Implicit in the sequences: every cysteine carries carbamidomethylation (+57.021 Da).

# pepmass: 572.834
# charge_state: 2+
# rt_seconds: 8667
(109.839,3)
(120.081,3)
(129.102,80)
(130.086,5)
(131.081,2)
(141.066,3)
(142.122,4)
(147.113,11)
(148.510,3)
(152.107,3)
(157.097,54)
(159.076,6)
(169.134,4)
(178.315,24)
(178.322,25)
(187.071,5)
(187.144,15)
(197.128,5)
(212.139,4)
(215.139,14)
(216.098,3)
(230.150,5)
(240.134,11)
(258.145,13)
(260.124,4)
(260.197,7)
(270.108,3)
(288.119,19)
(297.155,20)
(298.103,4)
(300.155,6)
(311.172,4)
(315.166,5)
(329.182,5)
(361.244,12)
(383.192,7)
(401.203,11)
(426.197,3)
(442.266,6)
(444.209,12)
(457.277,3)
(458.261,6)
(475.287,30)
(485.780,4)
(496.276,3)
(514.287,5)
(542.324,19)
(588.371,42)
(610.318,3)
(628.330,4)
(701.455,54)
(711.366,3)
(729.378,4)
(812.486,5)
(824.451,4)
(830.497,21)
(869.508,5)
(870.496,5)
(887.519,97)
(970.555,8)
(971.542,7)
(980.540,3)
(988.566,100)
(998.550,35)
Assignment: (+43.01)-LTGELLNTLK
Confidence: fair
Close rivals: nothing close
Observed mass: 1143.653 Da
Labelled peaks:
m/z 129.102: a1+
m/z 130.086: y1-NH3+
m/z 131.081: internal TG-CO
m/z 141.066: internal TG-H2O
m/z 147.113: y1+
m/z 157.097: b1+
m/z 159.076: internal TG
m/z 187.071: internal GE
m/z 187.144: internal TL-CO
m/z 197.128: internal TL-H2O
m/z 215.139: internal TL
m/z 216.098: internal NT
m/z 230.150: a2+
m/z 240.134: b2-H2O+
m/z 258.145: b2+
m/z 260.197: y2+
m/z 270.108: internal TGE-H2O
m/z 288.119: internal TGE
m/z 297.155: b3-H2O+
m/z 300.155: internal GEL
m/z 311.172: internal LNT-H2O
m/z 315.166: b3+
m/z 329.182: internal LNT
m/z 361.244: y3+
m/z 401.203: internal TGEL
m/z 426.197: b4-H2O+
m/z 442.266: internal LLNT
m/z 444.209: b4+
m/z 457.277: y4-H2O+
m/z 458.261: y4-NH3+
m/z 475.287: y4+
m/z 485.780: y9-H2O++
m/z 588.371: y5+
m/z 701.455: y6+
m/z 812.486: y7-H2O+
m/z 830.497: y7+
m/z 869.508: y8-H2O+
m/z 870.496: y8-NH3+
m/z 887.519: y8+
m/z 970.555: y9-H2O+
m/z 971.542: y9-NH3+
m/z 980.540: b9-H2O+
m/z 988.566: y9+
m/z 998.550: b9+

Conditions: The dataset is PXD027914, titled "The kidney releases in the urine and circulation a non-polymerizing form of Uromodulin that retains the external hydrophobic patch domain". The sample: organism: Homo sapiens; method: Orbitrap Fusion Lumos, trypsin digest, EThcD. Cleavage enzyme: trypsin. Dissociation method: HCD.